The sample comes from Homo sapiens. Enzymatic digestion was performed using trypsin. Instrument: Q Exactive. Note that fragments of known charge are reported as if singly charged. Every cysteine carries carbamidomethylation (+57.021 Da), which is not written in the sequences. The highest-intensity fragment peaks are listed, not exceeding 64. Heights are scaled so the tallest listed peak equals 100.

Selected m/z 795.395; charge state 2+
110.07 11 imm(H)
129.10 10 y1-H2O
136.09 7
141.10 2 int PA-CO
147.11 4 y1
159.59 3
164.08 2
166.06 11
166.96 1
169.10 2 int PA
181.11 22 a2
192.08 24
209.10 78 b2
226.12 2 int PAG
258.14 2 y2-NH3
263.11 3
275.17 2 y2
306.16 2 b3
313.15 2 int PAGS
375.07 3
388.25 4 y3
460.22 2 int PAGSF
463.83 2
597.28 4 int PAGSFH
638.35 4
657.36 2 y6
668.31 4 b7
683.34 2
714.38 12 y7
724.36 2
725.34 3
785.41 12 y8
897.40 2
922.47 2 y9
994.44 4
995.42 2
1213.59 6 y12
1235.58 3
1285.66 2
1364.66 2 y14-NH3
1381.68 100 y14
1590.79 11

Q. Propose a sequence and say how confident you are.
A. AHPAGSFHAGPGDLQK (99%)

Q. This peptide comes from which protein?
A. Beta-galactoside alpha-2,6-sialyltransferase 2 (ST6GAL2, Q96JF0), residues 83 to 98.